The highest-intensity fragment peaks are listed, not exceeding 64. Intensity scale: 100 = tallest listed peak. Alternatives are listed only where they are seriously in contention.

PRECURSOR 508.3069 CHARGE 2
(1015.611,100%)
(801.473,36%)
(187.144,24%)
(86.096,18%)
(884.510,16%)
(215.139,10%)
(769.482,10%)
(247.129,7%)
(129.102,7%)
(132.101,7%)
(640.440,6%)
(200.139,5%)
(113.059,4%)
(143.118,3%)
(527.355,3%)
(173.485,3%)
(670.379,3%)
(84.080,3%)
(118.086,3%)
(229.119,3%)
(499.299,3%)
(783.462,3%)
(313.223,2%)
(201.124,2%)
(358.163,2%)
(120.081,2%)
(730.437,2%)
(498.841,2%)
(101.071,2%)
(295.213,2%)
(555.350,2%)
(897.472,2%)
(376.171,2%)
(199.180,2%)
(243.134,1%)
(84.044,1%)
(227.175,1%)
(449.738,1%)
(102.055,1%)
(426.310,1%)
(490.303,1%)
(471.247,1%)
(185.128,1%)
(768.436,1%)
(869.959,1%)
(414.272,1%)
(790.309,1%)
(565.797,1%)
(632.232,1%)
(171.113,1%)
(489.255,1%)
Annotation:
1015.611: precursor
801.473: y7
187.144: a2
86.096: L/I immonium
884.510: b8
215.139: b2
769.482: b7
247.129: y2
132.101: y1
640.440: b6
200.139: internal AK
527.355: b5
84.080: K-NH3 immonium
229.119: y2-H2O
499.299: precursor-H2O++
783.462: y7-H2O
313.223: internal LAK
358.163: y3-H2O
730.437: y6
376.171: y3
199.180: internal II-CO
243.134: internal IE
84.044: E-H2O immonium
227.175: internal II
102.055: E immonium
426.310: internal LAKI
471.247: y4-H2O
185.128: internal LA
414.272: b4
489.255: y4
Leading candidate: TLAKIIEDL (99%)
PTMs: none | Calculated monoisotopic mass: 1014.5961 Da | Explained intensity: 86% | Backbone bonds with an ion: 7 of 8 | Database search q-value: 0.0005 | Source protein: Small subunit processome component 20 homolog (UTP20, O75691) | Protein positions: 1868-1876

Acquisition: Sampled organism(s): Homo sapiens. The sample: run type: fraction series; strain: SK-N-MC expressing HLA-A*02:01; material: cells; health: Ewing sarcoma; treatment: untreated; extract: HLA class I peptides (bb7.2 immunoprecipitation); fraction: 9. Which protease was used? None; the peptides were measured undigested. Spectra from Orbitrap Fusion.